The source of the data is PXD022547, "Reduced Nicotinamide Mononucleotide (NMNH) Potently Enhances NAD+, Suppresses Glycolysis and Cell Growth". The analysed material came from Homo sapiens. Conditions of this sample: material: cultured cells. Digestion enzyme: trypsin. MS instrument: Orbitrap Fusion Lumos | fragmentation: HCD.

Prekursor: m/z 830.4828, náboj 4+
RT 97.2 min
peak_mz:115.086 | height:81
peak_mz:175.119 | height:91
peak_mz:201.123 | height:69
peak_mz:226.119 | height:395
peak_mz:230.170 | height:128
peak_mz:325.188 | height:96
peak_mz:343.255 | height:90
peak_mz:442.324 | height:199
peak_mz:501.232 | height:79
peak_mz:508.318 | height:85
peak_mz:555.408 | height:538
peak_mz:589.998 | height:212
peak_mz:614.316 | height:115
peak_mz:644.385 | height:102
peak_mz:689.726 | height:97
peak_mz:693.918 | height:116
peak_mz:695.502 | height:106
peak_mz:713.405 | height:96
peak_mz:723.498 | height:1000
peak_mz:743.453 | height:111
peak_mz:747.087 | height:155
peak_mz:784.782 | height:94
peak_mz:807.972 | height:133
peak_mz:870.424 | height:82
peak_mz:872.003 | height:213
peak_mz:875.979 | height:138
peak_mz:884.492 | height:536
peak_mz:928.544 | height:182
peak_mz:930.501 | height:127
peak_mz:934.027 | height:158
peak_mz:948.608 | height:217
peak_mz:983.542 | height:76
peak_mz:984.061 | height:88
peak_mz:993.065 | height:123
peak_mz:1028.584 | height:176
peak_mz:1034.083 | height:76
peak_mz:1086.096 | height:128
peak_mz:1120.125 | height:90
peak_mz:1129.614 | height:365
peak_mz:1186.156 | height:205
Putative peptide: [+229.1629]-LVLPAPQISDAELQEVVK[+229.1629]VGQASEIAR
Match probability: 99%
Competing matches: none close
Modifications: a TMT 6/10/11-plex tag on the N-terminus and a TMT 6/10/11-plex tag on K18
Calculated mass: 3317.8964 Da
Mass error: +1.7 ppm
Explained intensity: 68%
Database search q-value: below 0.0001
Taxon: Homo sapiens
Observed mass: 3317.902 Da
Residues whose order the peaks leave open: P4-A5, P6-Q7, V19-A26
Annotation:
mz,ion
175.12,y1
201.12,int. IS
226.12,int. PQ
230.17,cleaved tag
343.26,b1
442.32,b2
555.41,b3
644.39,y10++
693.92,y11++
695.50,a5
723.50,b5
743.45,y12++
807.97,y13++
872.00,y14++
928.54,y15++
930.50,y9
948.61,b7
984.06,y16-H2O++
993.07,y16++
1028.58,y17++
1086.10,y18++
1129.61,y19++
1186.16,y20++